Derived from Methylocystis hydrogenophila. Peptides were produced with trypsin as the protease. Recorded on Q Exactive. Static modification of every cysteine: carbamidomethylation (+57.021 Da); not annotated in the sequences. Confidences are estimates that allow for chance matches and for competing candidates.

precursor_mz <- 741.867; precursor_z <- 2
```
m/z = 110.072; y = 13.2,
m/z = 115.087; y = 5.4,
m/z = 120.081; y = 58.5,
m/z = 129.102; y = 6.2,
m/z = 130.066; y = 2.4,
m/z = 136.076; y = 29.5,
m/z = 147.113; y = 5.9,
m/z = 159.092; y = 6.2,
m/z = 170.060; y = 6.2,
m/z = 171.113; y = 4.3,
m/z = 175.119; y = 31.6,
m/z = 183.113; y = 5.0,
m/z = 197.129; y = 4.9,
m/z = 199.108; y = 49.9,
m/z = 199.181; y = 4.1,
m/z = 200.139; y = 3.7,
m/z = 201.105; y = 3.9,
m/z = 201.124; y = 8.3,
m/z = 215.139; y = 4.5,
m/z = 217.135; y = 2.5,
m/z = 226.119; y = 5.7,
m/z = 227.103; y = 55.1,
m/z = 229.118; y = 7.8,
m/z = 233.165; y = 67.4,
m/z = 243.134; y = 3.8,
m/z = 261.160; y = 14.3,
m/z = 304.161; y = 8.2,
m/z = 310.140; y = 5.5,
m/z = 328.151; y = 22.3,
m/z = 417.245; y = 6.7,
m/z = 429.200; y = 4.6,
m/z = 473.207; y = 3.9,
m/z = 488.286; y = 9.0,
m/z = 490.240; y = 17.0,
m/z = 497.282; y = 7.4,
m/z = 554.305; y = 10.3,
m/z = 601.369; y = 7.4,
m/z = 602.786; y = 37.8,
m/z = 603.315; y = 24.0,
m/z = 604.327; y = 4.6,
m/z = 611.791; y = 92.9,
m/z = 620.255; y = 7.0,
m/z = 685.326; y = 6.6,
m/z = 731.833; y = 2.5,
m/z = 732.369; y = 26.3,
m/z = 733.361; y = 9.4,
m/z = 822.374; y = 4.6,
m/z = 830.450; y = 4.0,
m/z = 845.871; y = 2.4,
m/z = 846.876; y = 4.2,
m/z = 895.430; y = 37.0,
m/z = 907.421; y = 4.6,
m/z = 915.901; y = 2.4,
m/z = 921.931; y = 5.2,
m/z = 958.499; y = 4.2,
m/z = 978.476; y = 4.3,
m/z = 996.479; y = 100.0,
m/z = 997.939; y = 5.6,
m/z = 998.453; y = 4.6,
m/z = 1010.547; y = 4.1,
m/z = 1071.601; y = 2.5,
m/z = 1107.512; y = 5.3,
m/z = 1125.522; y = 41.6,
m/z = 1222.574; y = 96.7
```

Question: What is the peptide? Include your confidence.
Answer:
- LFPETYELWER, 99%

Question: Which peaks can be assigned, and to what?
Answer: imm(F) 120.08 | imm(Y) 136.08 | imm(W) 159.09 | y1 175.12 | PE-CO internal 199.11 | EL-CO internal 215.14 | PE internal 227.10 | a2 233.17 | EL internal 243.13 | b2 261.16 | y2 304.16 | PET-H2O internal 310.14 | PET internal 328.15 | y3 490.24 | y9-H2O++ 602.79 | y9++ 611.79 | PETYE internal 620.26 | y10++ 685.33 | y5 732.37 | y6 895.43 | y7-H2O 978.48 | y7 996.48 | y8-H2O 1107.51 | y8 1125.52 | y9 1222.57

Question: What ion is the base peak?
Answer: The m/z 996.479 peak is y7, meaning the last 7 residues (TYELWER), charge 1+.